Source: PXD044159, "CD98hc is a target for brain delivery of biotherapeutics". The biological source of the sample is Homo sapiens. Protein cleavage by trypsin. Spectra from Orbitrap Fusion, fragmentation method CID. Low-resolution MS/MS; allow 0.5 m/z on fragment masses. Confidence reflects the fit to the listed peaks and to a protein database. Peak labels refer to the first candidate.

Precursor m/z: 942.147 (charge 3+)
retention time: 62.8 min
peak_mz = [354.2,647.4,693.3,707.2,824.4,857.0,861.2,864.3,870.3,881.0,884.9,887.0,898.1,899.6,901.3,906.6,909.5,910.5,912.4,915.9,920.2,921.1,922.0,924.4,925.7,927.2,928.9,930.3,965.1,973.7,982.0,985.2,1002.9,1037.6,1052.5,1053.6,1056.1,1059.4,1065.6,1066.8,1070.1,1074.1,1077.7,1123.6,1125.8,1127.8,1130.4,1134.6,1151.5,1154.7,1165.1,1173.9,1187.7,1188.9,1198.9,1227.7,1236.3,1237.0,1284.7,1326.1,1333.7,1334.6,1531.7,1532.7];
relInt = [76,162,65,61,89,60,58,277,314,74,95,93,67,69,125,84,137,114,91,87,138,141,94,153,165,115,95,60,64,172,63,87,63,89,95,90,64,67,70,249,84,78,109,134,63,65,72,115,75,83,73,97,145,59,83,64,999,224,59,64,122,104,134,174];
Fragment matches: 647.4 [b(10)++] | 693.3 [b(6)] | 707.2 [y(7)] | 870.3 [y(23)+++] | 887.0 [b(15)++] | 930.3 [b(16)++] | 973.7 [y(17)++] | 1052.5 [y(10)] | 1059.4 [b(18)++] | 1066.8 [y(19)++] | 1187.7 [y(21)++] | 1236.3 [y(22)++] | 1333.7 [y(13)] | 1334.6 [y(13) M+1] | 1531.7 [y(15)]
Top hit: TDHPEIGEGK[TMT6plex]PTPALSEEASSSSIR
How sure: 99%
Modifications: a TMT 6/10/11-plex tag on K10
Chemical formula: C116[13C]4H195N32[15N]O45
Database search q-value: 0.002
Protein: MICOS complex subunit MIC60 (IMMT, Q16891)
Order not fixed by the main ion series: T1-D2, E5-I6, G7-E8, G9-K10, P11-T12, P13-L15, A19-R25